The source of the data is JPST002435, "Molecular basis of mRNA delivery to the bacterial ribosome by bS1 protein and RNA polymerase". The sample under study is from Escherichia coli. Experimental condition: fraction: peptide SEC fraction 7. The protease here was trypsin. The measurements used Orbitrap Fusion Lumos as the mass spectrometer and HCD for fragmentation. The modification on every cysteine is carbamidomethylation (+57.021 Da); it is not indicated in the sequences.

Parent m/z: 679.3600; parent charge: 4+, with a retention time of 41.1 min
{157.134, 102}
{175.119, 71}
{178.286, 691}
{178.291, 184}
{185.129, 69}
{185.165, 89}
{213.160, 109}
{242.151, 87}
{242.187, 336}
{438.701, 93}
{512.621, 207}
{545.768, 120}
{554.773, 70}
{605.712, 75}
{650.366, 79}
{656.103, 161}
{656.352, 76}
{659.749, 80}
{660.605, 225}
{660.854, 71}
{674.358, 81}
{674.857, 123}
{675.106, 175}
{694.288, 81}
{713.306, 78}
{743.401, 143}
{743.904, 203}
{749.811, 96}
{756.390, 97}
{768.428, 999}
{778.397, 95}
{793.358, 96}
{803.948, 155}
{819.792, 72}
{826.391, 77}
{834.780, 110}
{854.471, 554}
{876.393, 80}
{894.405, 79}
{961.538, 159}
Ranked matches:
* M[Oxidation]FQQE[Methyl]VTITAPNGLHTRPAAQFVK (confidence 35%)
* another sequence or form (confidence 65%)
Measured neutral mass: 2713.411 Da
Peak annotations: [(512.621, "y(14)^3"), (674.857, "precursor-H2O^4"), (675.106, "precursor-NH3^4"), (694.288, "b(5)"), (768.428, "y(14)^2"), (793.358, "b(6)"), (803.948, "y(15)^2"), (854.471, "y(16)^2"), (876.393, "b(7)-H2O"), (894.405, "b(7)"), (961.538, "y(18)^2")]